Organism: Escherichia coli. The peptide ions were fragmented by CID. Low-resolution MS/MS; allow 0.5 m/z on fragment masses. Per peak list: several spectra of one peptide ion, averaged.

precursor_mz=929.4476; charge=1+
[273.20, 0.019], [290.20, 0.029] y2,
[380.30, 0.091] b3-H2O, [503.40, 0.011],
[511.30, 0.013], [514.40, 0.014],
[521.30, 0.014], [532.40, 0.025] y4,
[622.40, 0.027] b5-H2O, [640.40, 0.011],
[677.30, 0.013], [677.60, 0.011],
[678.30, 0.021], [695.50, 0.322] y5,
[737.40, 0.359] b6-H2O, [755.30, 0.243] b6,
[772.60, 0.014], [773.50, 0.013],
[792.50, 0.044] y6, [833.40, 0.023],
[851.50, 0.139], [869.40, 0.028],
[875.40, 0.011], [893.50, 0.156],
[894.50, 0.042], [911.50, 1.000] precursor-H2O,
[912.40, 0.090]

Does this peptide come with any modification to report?
None.

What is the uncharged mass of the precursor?
The m/z less the proton mass (1.00728), all multiplied by 1, is 928.440 Da.

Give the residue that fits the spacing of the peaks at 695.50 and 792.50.
The interval measures 97.00 and matches proline (P), residue mass 97.05.

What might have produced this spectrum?
HPYLEDR - high

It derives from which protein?
ATP synthase gamma chain (atpG, P0ABA6), residues 65 to 71.